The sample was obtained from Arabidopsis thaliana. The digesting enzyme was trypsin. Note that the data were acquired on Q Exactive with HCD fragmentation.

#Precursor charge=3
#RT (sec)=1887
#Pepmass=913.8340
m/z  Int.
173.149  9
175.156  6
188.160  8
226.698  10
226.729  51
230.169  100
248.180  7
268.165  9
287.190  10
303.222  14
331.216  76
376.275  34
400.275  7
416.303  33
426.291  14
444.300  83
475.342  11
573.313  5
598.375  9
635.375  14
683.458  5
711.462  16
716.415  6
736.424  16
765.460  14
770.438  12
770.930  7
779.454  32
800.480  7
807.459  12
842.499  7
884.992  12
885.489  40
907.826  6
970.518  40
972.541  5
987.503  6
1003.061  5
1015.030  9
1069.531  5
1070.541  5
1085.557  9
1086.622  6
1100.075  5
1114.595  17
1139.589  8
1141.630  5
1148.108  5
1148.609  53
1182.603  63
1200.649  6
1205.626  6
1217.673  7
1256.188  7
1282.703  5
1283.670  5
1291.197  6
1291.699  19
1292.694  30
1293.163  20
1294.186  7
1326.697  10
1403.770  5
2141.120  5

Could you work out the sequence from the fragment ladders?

The precursor ion at m/z 913.8340 carries charge 3+, so its neutral mass is 2738.480 Da.

The y series goes from the C-terminus, and its starting value is water plus a proton (19.018):
y1 376.275: +357.257 = K(+229.16)
y2 475.342: +99.067 = V
y3 635.375: +160.033 = C(+57.02)
y4 736.424: +101.049 = T
y5 807.459: +71.035 = A
y6 970.518: +163.059 = Y
y7 1085.557: +115.039 = D
y8 1182.603: +97.046 = P
Whole peptide (MH+) minus the last y ion: 1556.88 = an open gap

b series, N-terminal residue first, counted from a proton (1.007):
b1 331.216: +330.209 = T with the terminal +229.16
b2 444.300: +113.084 = L/I
b4 598.375: +154.075 = maybe G + P; order not shown
b5 711.462: +113.087 = L/I
b6 842.499: +131.037 = M
b 1200.649: +358.150 = an open gap

Given the precursor mass, the b ion at 1200.649 and the y ion at 1182.603 break bonds that are 357.24 apart: K(+229.16)

Reading, N- to C-terminus: [TMT6plex]-TL<gap 154.075>LM<gap 358.150>K[TMT6plex]PDYATC[Carbamidomethyl]VK[TMT6plex] (unresolved stretches are given as masses). Mass does not tell L from I, so L stands for either.

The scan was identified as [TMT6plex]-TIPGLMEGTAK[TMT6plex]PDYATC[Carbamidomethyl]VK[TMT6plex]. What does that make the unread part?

PG weighs 154.074, for the gap of 154.075.
EGTA weighs 358.149, for the gap of 358.150.
Peptide mass: 2738.496 Da (calculated).

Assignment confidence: very high
Peak assignments:
whole tag 230.169
internal-IPG 268.165
a1 303.222
b1 331.216
y1 376.275
a2 416.303
b2-H2O 426.291
b2 444.300
y2 475.342
b4 598.375
y3 635.375
a5 683.458
b5 711.462
y4 736.424
y9²⁺ 770.438
b11-NH3²⁺ 770.930
b11²⁺ 779.454
y5 807.459
b6 842.499
y12²⁺ 884.992
b13²⁺ 885.489
precursor-H2O³⁺ 907.826
y6 970.518
y14²⁺ 1015.030
y7 1085.557
y16²⁺ 1100.075
y17-H2O²⁺ 1139.589
y17²⁺ 1148.609
y8 1182.603
b10 1200.649